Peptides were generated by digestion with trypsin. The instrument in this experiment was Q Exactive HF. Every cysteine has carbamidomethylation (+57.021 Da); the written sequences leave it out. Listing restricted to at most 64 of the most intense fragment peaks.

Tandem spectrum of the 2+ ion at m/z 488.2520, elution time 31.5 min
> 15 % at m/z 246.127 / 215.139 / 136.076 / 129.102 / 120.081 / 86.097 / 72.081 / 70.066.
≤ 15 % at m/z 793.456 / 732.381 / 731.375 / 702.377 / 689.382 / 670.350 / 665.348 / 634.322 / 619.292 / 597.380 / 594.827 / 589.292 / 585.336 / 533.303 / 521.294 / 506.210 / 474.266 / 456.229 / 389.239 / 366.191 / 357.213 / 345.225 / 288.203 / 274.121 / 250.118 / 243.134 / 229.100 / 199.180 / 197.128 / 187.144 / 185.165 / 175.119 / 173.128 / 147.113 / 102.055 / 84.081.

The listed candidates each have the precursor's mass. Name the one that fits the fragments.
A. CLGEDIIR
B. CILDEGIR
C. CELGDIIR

Choice B, CILDEGIR. Matched b and y ions stand at 4 for A, 7 for B and 2 for C.

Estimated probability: 0.99
Fragment ions:
| m/z | ion |
|---|---|
| 86.10 | Imm-L/I |
| 102.06 | Imm-E |
| 175.12 | y1 |
| 246.13 | a2 |
| 274.12 | b2 |
| 288.20 | y2 |
| 345.23 | y3 |
| 474.27 | y4 |
| 589.29 | y5 |
| 702.38 | y6 |